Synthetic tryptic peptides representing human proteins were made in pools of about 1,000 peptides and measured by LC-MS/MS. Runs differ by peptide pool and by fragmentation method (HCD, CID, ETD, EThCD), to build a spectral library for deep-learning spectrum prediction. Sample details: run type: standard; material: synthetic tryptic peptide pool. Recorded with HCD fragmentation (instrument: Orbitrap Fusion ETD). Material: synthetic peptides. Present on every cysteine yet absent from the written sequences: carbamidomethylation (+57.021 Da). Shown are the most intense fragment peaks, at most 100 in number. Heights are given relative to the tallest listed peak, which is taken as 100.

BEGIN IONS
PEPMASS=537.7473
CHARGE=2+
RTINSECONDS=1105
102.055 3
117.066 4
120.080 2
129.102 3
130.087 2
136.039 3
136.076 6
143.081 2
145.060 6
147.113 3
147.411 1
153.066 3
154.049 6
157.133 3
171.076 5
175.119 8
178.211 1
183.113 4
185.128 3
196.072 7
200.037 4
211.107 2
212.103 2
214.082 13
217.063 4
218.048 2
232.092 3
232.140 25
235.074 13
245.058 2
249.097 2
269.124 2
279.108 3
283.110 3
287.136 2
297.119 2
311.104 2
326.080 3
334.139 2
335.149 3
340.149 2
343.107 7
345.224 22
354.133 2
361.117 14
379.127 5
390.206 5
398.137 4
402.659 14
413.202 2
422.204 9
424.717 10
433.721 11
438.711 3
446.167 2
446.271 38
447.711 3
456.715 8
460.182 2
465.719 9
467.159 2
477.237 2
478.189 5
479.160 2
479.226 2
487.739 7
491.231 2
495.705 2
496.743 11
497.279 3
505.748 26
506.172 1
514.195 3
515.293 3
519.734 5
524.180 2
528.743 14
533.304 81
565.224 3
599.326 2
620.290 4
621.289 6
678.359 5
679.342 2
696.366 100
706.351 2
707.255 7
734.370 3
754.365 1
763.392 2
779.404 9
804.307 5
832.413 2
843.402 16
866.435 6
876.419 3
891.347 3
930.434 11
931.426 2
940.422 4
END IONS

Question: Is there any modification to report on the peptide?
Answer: Yes (oxidation on M4).

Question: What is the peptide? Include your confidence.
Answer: GSSM[+15.9949]YSTLGR
Posterior probability: 99%

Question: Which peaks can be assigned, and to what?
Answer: 175.119: y1, 232.140: y2, 345.224: y3, 446.271: y4, 533.304: y5, 696.366: y6, 843.402: y7, 422.204: y7(2+), 930.434: y8, 465.719: y8(2+), 145.060: b2, 232.092: b3, 379.127: b4, 515.293: y5-18, 678.359: y6-18, 679.342: y6-17, 779.404: y7-64, 390.206: y7-64(2+), 413.202: y7-18(2+), 866.435: y8-64, 433.721: y8-64(2+), 456.715: y8-18(2+), 214.082: b3-18, 361.117: b4-18, 478.189: b5-64, 524.180: b5-18, 565.224: b6-64, 117.066: a2, 505.748: precursor-64(2+), 528.743: precursor-18(2+), 217.063: int(SM[+15.9949]-18), 235.074: int(SM[+15.9949]), 283.110: int(M[+15.9949]Y-28), 311.104: int(M[+15.9949]Y), 398.137: int(SM[+15.9949]Y), 136.076: immonium Y, 931.426: y8+i